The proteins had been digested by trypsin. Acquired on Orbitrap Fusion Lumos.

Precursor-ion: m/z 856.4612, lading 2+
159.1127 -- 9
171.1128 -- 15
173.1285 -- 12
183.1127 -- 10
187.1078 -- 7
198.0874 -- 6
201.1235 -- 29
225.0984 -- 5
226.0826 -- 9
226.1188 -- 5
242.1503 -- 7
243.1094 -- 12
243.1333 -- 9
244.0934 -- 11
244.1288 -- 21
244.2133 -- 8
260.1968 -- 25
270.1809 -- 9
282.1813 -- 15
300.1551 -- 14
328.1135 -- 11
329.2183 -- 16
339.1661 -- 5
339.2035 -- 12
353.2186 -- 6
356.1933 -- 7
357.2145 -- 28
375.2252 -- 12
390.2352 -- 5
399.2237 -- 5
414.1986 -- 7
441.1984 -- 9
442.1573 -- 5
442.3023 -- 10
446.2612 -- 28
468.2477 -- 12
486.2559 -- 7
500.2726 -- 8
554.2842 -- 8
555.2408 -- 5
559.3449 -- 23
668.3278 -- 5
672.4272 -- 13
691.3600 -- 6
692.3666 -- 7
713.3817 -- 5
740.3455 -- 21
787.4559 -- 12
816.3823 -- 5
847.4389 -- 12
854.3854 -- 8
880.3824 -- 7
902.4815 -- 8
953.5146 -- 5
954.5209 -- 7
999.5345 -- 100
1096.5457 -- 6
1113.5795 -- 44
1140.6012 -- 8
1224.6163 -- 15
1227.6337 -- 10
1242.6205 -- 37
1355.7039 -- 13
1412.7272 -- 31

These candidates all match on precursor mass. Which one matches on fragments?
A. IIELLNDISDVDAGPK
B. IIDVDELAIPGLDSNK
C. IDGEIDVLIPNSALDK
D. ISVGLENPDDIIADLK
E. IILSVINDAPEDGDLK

The answer is ISVGLENPDDIIADLK, option D.

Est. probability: 0.99
Fragment ions:
  260.1968 y2
  375.2252 y3
  446.2612 y4
  559.3449 y5
  672.4272 y6
  787.4559 y7
  902.4815 y8
  999.5345 y9
  500.2726 y9(2+)
  1113.5795 y10
  1242.6205 y11
  1355.7039 y12
  1412.7272 y13
  201.1235 b2
  357.2145 b4
  713.3817 b7
  1096.5457 y10-NH3
  1224.6163 y11-H2O
  183.1127 b2-H2O
  282.1813 b3-H2O
  339.2035 b4-H2O
  173.1285 a2
  329.2183 a4
  159.1127 int(SV-CO)
  171.1128 int(GL)
  187.1078 int(SV)
  226.0826 int(EN-H2O)
  226.1188 int(SVG-H2O)
  243.1333 int(LE)
  244.0934 int(EN)
  244.1288 int(SVG)
  270.1809 int(VGL)
  300.1551 int(GLE)
  328.1135 int(PDD)
  399.2237 int(VGLE)
  414.1986 int(GLEN)
  441.1984 int(PDDI)
  442.1573 int(NPDD)
  554.2842 int(PDDII)